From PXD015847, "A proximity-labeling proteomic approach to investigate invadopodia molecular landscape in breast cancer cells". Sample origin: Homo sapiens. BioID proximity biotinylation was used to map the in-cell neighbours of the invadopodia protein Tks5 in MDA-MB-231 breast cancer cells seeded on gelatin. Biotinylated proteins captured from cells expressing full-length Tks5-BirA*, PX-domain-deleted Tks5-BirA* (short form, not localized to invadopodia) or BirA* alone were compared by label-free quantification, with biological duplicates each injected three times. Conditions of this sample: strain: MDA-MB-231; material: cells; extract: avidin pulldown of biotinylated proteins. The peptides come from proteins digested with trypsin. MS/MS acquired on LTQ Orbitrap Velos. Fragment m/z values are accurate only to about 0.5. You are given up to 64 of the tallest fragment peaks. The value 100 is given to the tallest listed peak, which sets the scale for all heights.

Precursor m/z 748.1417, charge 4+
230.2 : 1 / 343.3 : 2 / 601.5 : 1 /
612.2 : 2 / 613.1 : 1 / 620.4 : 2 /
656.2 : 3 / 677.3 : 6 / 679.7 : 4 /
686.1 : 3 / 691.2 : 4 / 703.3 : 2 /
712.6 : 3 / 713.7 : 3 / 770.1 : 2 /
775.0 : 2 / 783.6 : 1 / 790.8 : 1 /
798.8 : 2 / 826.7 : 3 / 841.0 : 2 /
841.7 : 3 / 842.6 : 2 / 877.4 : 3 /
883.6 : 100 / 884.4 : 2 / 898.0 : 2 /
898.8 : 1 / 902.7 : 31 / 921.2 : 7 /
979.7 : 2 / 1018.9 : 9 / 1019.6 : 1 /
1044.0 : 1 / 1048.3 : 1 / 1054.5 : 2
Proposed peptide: (cam)-GDIPDLSQAPSSLLDALEQHLASLEGKK
Conf.: 25%
Close rivals: GD(cam)IPDLSQAPSSLLDALEQHLASLEGKK [10%]
Same sequence; the site is what is uncertain.
Peak assignments, taking the likeliest candidate:
230.2 : 1 "unassigned" / 343.3 : 2 "unassigned" / 601.5 : 1 "unassigned" /
612.2 : 2 "unassigned" / 613.1 : 1 "unassigned" / 620.4 : 2 "unassigned" /
656.2 : 3 "unassigned" / 677.3 : 6 "unassigned" / 679.7 : 4 "y19(3+)" /
686.1 : 3 "unassigned" / 691.2 : 4 "unassigned" / 703.3 : 2 "unassigned" /
712.6 : 3 "y13(2+)" / 713.7 : 3 "unassigned" / 770.1 : 2 "y14(2+)" /
775.0 : 2 "unassigned" / 783.6 : 1 "unassigned" / 790.8 : 1 "unassigned" /
798.8 : 2 "unassigned" / 826.7 : 3 "y15(2+)" / 841.0 : 2 "unassigned" /
841.7 : 3 "unassigned" / 842.6 : 2 "unassigned" / 877.4 : 3 "unassigned" /
883.6 : 100 "unassigned" / 884.4 : 2 "unassigned" / 898.0 : 2 "unassigned" /
898.8 : 1 "unassigned" / 902.7 : 31 "unassigned" / 921.2 : 7 "unassigned" /
979.7 : 2 "unassigned" / 1018.9 : 9 "y19(2+)" / 1019.6 : 1 "unassigned" /
1044.0 : 1 "unassigned" / 1048.3 : 1 "unassigned" / 1054.5 : 2 "unassigned"